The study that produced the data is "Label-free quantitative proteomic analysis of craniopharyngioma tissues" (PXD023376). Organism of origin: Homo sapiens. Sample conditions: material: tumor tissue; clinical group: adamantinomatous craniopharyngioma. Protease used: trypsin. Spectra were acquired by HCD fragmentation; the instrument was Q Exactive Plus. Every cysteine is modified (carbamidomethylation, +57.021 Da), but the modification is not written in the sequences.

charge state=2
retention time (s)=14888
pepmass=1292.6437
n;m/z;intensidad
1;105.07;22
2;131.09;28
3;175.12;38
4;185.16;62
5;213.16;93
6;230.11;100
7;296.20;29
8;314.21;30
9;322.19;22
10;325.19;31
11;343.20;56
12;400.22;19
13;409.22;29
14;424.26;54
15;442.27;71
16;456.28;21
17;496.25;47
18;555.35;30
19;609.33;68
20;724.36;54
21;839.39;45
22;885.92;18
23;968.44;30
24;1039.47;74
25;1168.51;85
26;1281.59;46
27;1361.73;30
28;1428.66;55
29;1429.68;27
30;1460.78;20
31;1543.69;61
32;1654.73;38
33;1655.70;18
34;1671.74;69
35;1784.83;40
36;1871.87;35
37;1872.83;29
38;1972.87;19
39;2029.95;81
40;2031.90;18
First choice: VLTQIGTSIQDFIEAEDDLSSFR (confident)
Mods: none | Elemental formula: C113H178N28O41 | Theoretical neutral mass: 2583.2704 Da | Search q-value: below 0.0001 | Residues whose order the peaks leave open: V1-L2, G6-T7
Peak annotations: 175.12 is y1, 322.19 is y2, 409.22 is y3, 496.25 is y4, 609.33 is y5, 724.36 is y6, 839.39 is y7, 968.44 is y8, 1039.47 is y9, 1168.51 is y10, 1281.59 is y11, 1428.66 is y12, 1543.69 is y13, 1671.74 is y14, 1784.83 is y15, 1871.87 is y16, 2029.95 is y18, 213.16 is b2, 314.21 is b3, 442.27 is b4, 555.35 is b5, 1654.73 is y14-NH3, 296.20 is b3-H2O, 424.26 is b4-H2O, 185.16 is a2, 230.11 is internal-TQ, 325.19 is internal-LTQ-H2O, 343.20 is internal-LTQ, 400.22 is internal-TQIG, 456.28 is internal-LTQI